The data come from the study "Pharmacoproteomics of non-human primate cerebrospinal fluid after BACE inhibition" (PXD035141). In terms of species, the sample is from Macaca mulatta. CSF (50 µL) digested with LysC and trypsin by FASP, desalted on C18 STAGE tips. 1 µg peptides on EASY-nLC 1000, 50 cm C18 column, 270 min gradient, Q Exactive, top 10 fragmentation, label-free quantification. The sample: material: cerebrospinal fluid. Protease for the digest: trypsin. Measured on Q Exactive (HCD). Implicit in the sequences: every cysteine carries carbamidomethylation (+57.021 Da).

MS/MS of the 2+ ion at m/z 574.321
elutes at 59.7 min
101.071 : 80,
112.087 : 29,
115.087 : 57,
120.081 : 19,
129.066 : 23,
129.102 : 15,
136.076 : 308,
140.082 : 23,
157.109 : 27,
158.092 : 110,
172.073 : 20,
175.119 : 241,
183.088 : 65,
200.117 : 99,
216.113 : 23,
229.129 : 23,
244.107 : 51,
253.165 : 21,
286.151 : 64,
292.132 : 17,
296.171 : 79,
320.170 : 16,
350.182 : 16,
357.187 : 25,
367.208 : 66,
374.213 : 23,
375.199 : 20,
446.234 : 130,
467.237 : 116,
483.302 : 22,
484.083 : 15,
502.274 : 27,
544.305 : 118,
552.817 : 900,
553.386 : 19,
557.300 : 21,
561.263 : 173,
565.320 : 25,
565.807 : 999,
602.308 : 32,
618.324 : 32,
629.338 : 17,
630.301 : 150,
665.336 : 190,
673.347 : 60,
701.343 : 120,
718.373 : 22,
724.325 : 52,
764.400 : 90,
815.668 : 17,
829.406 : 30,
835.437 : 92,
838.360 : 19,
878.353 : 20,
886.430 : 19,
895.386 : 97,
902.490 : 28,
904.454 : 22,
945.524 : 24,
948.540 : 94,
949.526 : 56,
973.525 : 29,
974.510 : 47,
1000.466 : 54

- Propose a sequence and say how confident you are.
  (+43.01)-RLAVYQAGAR
Estimated probability: 90%

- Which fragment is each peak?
  101.071 imm. Q, 112.087 imm. R-NH3, 129.066 int AG, 136.076 imm. Y, 157.109 y1-H2O, 158.092 y1-NH3, 175.119 y1, 200.117 b1, 229.129 y2-NH3, 286.151 y3-NH3, 296.171 b2-NH3, 357.187 y4-NH3, 367.208 b3-NH3, 374.213 y4, 483.302 b4, 502.274 y5, 565.320 prec-H2O(2+), 565.807 prec-NH3(2+), 629.338 b5-NH3, 665.336 y6, 764.400 y7, 835.437 y8, 902.490 b8, 945.524 a9, 948.540 y9, 973.525 b9

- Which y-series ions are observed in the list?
  y1, y4, y5, y6, y7, y8 and y9.

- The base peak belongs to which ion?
  m/z 565.807 is identified as prec-NH3(2+), representing the whole peptide after loss of ammonia.